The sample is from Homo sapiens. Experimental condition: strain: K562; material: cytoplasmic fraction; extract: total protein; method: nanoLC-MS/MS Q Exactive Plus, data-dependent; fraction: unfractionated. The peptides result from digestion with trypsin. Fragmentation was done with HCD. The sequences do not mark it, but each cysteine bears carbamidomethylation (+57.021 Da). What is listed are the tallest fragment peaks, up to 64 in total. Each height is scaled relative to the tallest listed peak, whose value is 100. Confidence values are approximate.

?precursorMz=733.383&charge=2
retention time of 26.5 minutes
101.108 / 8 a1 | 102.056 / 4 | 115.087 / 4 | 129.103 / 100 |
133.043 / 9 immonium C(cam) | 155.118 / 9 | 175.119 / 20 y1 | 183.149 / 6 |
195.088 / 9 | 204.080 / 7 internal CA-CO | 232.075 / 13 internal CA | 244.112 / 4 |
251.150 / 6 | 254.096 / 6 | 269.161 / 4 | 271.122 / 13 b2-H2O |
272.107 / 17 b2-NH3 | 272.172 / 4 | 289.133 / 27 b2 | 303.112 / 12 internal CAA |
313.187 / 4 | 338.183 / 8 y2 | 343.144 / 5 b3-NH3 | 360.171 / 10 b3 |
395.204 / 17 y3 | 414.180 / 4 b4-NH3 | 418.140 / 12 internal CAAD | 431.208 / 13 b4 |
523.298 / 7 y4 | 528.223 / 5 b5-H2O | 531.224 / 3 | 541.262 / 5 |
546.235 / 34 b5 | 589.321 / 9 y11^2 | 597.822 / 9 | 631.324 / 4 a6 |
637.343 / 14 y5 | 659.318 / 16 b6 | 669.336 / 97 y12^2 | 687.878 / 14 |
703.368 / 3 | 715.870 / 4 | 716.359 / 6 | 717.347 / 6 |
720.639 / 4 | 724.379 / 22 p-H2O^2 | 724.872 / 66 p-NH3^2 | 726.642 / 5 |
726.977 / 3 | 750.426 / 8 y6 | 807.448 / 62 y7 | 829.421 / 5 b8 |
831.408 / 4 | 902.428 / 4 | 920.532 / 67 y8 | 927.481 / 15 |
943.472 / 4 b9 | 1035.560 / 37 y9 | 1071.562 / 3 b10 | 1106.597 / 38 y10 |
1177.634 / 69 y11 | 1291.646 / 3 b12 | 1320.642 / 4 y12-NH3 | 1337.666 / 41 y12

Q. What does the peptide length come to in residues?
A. Number of residues: 13.

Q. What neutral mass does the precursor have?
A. 1464.751 Da; that is (m/z − 1.00728) times 2.

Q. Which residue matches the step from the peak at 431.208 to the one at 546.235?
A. The gap amounts to 115.027; the matching residue is aspartate (D) at residue mass 115.027.

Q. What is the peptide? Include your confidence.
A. KCAADLGLNKGYR (0.99)

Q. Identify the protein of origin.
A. Adenosine 5'-monophosphoramidase HINT1 (HINT1, P49773), residues 83 to 95.